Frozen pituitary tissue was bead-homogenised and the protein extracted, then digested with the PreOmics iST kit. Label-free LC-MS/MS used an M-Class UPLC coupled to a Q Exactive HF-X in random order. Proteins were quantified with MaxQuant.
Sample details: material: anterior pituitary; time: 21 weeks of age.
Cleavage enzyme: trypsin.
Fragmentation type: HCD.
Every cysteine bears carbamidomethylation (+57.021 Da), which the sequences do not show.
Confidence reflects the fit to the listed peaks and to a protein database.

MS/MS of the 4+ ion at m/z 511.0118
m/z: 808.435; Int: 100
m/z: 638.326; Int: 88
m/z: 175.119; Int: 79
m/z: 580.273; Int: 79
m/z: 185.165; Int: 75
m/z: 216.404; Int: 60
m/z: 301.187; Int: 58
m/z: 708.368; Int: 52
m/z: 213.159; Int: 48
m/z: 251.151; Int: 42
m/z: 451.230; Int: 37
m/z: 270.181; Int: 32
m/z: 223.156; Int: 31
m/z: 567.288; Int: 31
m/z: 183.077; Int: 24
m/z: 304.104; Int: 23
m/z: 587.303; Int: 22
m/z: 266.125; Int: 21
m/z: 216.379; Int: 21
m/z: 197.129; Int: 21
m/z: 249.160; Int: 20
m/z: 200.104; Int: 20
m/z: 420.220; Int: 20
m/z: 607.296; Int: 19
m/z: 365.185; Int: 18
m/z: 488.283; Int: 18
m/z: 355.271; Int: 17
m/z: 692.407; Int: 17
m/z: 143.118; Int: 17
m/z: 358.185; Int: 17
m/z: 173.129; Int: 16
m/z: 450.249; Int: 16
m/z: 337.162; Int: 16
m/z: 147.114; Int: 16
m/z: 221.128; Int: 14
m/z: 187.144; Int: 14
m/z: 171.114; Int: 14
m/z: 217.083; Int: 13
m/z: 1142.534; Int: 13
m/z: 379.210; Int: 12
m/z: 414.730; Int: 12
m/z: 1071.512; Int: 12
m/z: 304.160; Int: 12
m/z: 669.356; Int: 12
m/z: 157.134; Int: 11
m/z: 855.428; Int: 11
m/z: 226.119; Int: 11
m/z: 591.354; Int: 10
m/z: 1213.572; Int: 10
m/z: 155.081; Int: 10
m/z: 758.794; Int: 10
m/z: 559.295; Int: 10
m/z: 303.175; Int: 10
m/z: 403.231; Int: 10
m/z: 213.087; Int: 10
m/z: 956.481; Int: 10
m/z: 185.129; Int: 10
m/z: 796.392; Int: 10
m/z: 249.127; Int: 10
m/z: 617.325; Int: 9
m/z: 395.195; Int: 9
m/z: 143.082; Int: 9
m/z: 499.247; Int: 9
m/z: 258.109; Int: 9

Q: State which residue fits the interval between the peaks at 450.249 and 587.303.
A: Gap: 137.054 | Match: histidine (H) | Residue mass: 137.059

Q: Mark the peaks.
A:
y1 +R: 175.12
y2 +E: 304.16
y3 +F: 451.23
y3 2+: 226.12
y4 +E: 580.27
y5 +K: 708.37
y6 +F: 855.43
y7 +T: 956.48
y8 +D: 1071.51
y9 +A: 1142.53
y10 +A: 1213.57
y10 2+: 607.30
y13 2+ +HQL: 796.39
b2 +AQ: 200.10
b3 +H: 337.16
b4 +L: 450.25
b5 +H: 587.30
b6 2+ +Q: 358.19
b7 2+ +L: 414.73
b2-NH3: 183.08
internal AAD: 258.11
internal QHL: 379.21

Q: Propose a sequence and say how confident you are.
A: AQHLHQLAADTFKEFER
Probability: 99%

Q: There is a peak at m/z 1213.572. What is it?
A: Ion y10 is the peak at m/z 1213.572: the last 10 residues (AADTFKEFER), charge 1+.